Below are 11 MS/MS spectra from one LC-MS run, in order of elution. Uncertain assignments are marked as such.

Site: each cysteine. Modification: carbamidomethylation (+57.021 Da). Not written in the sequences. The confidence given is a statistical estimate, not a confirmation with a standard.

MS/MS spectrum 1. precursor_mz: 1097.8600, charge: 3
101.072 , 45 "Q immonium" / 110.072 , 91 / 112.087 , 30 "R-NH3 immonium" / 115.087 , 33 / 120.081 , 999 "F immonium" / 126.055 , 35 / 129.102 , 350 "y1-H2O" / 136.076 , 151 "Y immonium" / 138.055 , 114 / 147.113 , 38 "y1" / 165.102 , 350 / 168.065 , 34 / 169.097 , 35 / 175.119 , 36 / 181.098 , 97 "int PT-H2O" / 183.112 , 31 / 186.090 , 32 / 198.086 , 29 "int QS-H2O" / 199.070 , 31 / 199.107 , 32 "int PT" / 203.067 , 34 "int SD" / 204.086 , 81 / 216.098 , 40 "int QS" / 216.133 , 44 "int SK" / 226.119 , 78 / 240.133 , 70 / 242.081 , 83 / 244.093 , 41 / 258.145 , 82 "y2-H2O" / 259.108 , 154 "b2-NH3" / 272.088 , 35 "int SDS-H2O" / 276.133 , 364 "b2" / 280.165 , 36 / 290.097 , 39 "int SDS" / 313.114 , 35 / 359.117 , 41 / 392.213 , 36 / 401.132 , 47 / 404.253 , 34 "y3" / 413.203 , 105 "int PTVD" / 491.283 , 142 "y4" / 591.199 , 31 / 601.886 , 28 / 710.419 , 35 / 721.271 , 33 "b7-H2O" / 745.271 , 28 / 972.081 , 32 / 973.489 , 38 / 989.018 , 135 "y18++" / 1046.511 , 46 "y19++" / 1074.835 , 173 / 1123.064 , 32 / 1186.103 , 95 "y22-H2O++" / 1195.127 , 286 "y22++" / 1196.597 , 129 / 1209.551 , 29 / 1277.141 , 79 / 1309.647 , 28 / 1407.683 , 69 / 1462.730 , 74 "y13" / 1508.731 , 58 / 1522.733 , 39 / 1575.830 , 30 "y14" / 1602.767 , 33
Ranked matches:
1) FQSDSSSYPTVDSNSLLGQSRLETAESKEK as its M+1 isotope, probability 85%
2) other, probability 15%
Explained intensity: 61%

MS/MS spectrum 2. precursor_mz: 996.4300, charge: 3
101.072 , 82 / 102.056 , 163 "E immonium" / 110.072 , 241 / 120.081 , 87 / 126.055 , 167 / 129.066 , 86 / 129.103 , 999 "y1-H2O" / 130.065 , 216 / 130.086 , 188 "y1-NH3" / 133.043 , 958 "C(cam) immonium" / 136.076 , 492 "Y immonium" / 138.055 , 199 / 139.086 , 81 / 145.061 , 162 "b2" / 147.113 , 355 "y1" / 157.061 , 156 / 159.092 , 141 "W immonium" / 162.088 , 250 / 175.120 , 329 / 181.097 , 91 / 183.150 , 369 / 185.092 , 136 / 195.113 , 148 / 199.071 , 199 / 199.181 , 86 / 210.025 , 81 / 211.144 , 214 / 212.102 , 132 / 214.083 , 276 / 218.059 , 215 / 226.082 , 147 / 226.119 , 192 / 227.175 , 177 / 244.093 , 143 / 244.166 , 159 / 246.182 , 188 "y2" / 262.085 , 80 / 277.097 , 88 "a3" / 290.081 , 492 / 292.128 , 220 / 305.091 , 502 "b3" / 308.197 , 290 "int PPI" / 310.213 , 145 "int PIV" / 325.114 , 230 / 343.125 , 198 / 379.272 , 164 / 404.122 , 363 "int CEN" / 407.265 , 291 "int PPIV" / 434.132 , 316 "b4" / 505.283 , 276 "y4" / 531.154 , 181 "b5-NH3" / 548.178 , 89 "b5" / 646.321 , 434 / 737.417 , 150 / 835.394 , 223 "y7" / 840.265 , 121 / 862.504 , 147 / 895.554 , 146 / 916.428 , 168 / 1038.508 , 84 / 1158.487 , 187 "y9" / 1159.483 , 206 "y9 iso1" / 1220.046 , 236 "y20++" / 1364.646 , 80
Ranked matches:
1) SGCENPPIVSKDWDNEYCSNECVVK as its M+1 isotope, probability 90%
Explained intensity: 49%

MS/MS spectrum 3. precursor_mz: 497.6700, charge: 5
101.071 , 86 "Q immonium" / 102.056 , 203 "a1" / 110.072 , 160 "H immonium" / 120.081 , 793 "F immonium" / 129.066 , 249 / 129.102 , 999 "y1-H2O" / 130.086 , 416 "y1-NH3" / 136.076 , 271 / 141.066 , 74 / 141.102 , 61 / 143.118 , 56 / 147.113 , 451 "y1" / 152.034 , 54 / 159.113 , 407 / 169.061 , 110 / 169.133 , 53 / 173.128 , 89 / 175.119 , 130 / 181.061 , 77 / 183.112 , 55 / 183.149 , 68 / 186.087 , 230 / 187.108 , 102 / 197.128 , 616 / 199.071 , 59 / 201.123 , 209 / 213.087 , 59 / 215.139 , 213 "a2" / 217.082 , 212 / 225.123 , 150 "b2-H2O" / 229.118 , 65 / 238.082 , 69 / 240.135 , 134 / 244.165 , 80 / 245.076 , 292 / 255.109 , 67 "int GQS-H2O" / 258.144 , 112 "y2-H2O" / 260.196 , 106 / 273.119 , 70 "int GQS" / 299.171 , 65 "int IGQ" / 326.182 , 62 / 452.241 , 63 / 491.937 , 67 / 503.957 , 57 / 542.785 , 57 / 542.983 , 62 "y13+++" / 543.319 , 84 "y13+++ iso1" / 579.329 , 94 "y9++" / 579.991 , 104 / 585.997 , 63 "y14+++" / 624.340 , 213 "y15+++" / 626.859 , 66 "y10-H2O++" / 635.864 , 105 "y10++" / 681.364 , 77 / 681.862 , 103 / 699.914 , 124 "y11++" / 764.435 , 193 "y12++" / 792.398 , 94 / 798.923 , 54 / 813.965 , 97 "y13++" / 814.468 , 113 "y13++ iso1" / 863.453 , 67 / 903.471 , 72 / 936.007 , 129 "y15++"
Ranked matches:
1) EIGQSVDEVEKLIKRHEAFEK, probability 90%
Explained intensity: 51%

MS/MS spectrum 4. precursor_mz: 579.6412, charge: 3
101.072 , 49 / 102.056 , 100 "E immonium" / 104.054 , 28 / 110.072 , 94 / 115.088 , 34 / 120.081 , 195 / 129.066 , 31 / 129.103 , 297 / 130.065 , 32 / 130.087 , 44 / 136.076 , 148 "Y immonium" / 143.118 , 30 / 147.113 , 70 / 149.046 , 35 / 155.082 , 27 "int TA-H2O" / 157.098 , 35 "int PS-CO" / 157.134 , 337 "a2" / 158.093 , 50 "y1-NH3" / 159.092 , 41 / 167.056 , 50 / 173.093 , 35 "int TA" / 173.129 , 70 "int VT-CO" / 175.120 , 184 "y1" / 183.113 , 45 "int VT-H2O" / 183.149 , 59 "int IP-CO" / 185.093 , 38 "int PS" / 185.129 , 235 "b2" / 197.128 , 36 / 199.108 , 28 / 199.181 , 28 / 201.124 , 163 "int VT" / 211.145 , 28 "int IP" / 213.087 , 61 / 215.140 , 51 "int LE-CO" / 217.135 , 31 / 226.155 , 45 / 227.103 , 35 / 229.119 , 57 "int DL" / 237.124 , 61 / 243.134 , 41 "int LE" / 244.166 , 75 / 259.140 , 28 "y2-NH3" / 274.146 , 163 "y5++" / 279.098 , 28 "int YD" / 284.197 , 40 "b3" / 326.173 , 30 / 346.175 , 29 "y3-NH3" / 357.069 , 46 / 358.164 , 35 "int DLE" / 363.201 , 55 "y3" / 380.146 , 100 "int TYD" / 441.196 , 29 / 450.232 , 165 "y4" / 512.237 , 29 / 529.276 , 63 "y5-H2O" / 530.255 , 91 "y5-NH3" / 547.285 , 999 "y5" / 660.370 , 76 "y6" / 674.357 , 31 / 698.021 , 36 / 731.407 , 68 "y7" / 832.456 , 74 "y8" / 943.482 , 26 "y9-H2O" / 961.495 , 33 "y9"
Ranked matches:
1) ALVTYDLETAIPSSTR, probability 99%
Explained intensity: 70%

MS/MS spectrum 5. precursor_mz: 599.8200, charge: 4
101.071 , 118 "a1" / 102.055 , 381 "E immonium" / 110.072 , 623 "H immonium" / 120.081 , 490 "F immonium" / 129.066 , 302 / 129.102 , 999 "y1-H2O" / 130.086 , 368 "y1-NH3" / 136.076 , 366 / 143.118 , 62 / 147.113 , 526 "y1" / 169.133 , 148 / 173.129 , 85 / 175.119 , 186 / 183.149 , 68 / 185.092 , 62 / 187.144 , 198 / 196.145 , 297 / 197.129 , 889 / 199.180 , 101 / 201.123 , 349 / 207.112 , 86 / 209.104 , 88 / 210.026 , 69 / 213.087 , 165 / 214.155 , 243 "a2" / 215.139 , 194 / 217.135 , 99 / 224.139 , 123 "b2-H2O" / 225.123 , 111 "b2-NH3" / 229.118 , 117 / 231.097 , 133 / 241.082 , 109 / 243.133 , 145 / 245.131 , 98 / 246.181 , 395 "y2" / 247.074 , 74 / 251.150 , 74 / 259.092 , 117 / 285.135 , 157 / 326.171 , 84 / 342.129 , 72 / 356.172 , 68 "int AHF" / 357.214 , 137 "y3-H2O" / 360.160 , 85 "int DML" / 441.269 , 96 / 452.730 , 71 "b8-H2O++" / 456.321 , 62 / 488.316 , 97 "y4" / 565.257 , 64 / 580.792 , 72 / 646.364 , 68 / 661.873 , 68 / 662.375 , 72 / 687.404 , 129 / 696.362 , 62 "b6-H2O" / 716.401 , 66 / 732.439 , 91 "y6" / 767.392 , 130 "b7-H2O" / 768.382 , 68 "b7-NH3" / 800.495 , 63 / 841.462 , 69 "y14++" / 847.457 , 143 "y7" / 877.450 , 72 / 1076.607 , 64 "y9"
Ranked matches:
1) QIEETLAHFHLTKDMLLEVK as its M+1 isotope, probability 80%
2) Q(deam)IEETLAHFHLTKDMLLEVK, probability 10%
Deamidation and a 13C precursor both add about 1 Da.

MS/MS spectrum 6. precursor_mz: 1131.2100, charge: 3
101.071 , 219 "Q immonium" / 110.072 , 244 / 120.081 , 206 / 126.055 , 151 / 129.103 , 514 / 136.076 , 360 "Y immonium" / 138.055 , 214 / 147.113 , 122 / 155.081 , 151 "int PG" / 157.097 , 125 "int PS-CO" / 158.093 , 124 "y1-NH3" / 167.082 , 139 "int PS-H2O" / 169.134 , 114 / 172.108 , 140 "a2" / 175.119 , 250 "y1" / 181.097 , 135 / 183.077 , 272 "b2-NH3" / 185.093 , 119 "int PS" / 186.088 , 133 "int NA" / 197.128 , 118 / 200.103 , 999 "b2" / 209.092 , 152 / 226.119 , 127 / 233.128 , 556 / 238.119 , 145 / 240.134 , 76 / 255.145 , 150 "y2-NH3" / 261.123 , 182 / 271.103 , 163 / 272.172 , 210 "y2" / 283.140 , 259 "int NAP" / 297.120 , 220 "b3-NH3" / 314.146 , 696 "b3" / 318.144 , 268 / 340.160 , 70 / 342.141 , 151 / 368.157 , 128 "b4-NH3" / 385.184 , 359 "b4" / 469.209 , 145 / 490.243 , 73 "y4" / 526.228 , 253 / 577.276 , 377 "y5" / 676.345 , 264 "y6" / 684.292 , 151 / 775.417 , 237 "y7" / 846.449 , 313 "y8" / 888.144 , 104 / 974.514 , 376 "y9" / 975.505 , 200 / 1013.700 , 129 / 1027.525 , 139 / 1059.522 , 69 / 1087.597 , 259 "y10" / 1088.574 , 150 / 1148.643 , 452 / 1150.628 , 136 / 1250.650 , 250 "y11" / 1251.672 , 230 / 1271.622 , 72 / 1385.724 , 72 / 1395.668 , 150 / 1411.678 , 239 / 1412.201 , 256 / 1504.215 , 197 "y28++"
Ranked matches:
1) AQNAPSPGQ(deam)SQADSSSLEQEKYLQAVVSSMPR, probability 25%
2) AQNAPSPGQSQADSSSLEQ(deam)EKYLQAVVSSMPR, probability 25%
3) AQNAPSPGQSQ(deam)ADSSSLEQEKYLQAVVSSMPR, probability 20%
4) AQNAPSPGQSQADSSSLEQEKYLQAVVSSMPR as its M+1 isotope, probability 15%

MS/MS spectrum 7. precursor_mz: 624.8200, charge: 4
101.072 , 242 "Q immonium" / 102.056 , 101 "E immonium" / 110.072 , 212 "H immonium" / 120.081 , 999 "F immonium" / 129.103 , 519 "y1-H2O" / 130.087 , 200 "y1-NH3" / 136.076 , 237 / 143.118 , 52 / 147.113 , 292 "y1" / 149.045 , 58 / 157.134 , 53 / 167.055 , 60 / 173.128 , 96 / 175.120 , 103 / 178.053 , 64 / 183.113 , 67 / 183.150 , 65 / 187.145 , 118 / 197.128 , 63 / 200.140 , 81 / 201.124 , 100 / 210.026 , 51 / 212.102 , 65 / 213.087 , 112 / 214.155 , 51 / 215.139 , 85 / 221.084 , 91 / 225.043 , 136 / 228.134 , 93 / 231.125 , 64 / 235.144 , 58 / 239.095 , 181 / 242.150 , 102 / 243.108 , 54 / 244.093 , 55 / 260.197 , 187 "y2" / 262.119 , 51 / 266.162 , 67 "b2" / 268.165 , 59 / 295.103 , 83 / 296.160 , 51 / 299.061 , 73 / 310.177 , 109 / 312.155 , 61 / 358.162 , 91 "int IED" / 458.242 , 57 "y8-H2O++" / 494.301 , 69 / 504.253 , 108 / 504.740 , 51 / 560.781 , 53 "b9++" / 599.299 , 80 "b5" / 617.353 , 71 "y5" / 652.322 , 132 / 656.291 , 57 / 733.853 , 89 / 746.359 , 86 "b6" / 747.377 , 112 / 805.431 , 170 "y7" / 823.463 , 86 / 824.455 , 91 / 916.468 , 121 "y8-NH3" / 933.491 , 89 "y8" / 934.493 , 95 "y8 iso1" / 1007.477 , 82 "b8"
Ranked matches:
1) KHFGEFFNLNQTVQSTIEDIK as its M+1 isotope, probability 90%
Explained intensity: 51%

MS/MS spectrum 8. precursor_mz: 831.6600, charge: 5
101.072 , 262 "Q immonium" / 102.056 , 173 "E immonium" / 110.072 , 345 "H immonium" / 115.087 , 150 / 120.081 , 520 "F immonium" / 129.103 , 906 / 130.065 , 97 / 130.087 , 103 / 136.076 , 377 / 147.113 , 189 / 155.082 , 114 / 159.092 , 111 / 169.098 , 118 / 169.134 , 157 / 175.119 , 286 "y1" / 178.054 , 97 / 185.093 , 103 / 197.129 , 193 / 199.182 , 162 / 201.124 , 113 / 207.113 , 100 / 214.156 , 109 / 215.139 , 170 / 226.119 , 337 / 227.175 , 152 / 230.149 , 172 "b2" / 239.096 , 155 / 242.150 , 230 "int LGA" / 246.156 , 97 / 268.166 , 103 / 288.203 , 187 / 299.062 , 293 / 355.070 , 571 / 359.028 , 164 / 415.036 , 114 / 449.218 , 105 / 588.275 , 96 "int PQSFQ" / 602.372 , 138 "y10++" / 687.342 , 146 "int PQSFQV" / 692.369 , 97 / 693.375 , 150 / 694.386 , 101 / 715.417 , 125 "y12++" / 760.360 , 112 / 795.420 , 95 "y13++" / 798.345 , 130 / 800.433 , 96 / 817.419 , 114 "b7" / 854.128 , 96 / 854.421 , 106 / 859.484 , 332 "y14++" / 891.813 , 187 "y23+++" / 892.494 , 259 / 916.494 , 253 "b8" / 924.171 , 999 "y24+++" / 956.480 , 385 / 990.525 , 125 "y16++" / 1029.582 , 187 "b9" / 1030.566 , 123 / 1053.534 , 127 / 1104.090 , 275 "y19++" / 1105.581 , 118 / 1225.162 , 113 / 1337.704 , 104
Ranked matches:
1) TKPQSFQVILQLPPQQLGAVFDKCPELREPLLAHVR as its M+1 isotope, probability 35%
2) TKPQSFQVILQLPPQQ(deam)LGAVFDKCPELREPLLAHVR, probability 35%
3) TKPQSFQVILQLPPQ(deam)QLGAVFDKCPELREPLLAHVR, probability 15%
4) other, probability 15%

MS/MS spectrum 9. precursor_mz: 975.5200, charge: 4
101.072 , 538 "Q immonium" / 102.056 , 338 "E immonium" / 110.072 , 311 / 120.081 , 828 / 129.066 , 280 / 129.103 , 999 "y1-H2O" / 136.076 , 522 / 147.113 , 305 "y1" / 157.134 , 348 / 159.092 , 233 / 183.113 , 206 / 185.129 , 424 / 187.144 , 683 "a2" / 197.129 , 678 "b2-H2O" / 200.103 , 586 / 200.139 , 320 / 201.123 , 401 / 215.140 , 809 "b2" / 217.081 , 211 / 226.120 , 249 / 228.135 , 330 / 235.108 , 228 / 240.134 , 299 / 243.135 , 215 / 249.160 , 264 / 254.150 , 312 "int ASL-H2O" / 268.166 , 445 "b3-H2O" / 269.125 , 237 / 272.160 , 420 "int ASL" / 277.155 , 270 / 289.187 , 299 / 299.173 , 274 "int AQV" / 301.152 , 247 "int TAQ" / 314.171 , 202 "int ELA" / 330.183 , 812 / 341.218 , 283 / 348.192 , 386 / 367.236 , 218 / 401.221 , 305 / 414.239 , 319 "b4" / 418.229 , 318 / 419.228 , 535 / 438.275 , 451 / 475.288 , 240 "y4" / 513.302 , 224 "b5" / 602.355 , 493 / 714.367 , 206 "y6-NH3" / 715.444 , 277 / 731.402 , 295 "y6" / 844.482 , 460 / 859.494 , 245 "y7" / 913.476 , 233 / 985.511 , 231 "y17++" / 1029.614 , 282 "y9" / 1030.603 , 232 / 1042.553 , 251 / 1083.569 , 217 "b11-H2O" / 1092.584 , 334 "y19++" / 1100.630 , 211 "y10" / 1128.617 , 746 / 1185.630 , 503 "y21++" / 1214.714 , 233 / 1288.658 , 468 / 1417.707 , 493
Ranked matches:
1) LTAQVASLTSELTTLN(deam)ATIQQQDQELAGLKQQAKEK, probability 55%
2) LTAQVASLTSELTTLNATIQQQDQ(deam)ELAGLKQQAKEK, probability 10%
3) LTAQVASLTSELTTLNATIQQQ(deam)DQELAGLKQQAKEK, probability 10%
4) LTAQVASLTSELTTLNATIQQ(deam)QDQELAGLKQQAKEK, probability 10%
5) other, probability 15%
Localization is not certain.

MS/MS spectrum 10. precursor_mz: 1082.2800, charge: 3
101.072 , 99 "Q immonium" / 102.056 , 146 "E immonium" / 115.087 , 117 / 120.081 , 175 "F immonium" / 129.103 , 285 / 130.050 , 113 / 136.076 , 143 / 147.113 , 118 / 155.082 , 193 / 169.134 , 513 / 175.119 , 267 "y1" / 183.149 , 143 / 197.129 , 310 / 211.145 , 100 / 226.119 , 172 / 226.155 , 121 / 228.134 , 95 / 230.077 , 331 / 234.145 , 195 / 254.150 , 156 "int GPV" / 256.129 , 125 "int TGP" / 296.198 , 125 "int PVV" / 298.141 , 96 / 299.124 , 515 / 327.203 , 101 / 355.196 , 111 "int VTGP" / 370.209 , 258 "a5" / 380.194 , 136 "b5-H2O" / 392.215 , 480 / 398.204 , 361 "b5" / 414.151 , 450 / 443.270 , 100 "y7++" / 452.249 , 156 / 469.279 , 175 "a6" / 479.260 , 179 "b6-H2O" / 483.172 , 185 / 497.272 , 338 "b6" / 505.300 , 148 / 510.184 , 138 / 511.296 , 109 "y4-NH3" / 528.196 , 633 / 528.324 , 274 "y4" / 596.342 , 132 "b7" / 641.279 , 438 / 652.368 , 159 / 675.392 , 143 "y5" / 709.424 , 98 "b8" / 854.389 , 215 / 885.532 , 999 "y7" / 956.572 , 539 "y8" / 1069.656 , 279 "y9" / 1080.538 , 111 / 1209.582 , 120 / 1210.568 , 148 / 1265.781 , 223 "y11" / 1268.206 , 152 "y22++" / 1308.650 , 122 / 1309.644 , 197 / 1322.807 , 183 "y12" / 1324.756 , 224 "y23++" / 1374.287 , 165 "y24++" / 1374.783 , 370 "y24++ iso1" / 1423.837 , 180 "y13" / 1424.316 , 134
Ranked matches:
1) SGGPVVVLVQLEREEEVTGPVIAPLFPQKR as its M+1 isotope, probability 90%
Explained intensity: 48%

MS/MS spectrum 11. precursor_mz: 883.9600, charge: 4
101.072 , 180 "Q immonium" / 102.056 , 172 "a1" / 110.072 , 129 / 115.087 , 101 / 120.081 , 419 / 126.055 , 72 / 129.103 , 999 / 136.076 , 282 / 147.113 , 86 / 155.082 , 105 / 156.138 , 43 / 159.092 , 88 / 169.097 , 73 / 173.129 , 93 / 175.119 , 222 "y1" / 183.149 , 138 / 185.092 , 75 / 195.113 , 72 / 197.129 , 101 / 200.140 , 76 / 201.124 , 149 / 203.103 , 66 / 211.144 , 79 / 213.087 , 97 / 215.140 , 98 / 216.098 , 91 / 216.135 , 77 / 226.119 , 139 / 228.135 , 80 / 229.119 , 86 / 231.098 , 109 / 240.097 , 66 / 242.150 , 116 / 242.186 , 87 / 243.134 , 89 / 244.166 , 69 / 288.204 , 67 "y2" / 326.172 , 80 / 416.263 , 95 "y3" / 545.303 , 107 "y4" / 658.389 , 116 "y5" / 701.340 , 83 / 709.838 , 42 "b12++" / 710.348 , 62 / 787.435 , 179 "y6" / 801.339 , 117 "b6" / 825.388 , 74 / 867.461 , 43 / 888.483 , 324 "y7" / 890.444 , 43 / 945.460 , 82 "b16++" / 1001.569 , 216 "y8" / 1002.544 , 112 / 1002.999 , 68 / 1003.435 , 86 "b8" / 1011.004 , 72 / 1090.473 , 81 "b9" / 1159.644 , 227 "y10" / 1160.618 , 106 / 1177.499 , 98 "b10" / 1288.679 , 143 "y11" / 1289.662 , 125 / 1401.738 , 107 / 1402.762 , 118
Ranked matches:
1) EREEQETTSSKITELQLKLESALTELEQLR as its M+1 isotope, probability 60%
2) EREEQETTSSKITELQ(deam)LKLESALTELEQLR, probability 30%
Deamidation and a 13C precursor both add about 1 Da.

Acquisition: Sample origin: Homo sapiens. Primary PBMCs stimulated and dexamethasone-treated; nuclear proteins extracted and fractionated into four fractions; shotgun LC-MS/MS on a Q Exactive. Recorded for this sample: material: peripheral blood mononuclear cells; treatment: inflammatory stimulation plus dexamethasone; extract: nuclear proteins; method: Q Exactive LC-MS/MS. Proteolysis was carried out with trypsin. Which fragmentation method? HCD.